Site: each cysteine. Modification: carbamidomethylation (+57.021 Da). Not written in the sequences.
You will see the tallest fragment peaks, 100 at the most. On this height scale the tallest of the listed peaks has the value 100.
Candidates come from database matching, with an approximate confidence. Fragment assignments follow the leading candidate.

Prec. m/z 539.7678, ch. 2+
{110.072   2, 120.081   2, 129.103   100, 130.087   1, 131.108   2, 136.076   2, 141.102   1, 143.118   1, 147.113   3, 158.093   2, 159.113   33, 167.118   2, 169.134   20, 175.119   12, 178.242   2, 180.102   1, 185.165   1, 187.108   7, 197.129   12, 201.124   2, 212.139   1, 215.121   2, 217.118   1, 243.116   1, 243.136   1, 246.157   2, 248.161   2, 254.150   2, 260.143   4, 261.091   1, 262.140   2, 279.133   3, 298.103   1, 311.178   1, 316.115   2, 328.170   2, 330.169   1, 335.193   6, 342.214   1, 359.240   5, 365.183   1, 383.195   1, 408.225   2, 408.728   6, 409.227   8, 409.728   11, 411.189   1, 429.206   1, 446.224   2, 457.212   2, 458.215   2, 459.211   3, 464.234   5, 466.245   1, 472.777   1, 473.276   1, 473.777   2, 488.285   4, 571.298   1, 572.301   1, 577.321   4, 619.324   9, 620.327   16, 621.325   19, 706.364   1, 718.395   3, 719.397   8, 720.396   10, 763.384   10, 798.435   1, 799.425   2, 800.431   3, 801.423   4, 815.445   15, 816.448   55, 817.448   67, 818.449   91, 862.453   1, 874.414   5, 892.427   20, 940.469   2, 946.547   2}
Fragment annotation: 129.103 = y1-H2O, 130.087 = y1-NH3, 147.113 = y1, 159.113 = a2, 187.108 = b2, 248.161 = y2, 335.193 = y3, 446.224 = y4-H2O, 464.234 = y4, 577.321 = y5, 706.364 = y6, 763.384 = y7, 874.414 = y8-H2O, 892.427 = y8
First choice: SVEGEIESTK - 99%
Calculated mass: 1077.5190 Da

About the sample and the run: Derived from Moorella thermoacetica ATCC 39073. Recorded for this sample: strain: ATCC 39073. Digest: trypsin. Spectra were recorded on Orbitrap Fusion Lumos using HCD fragmentation.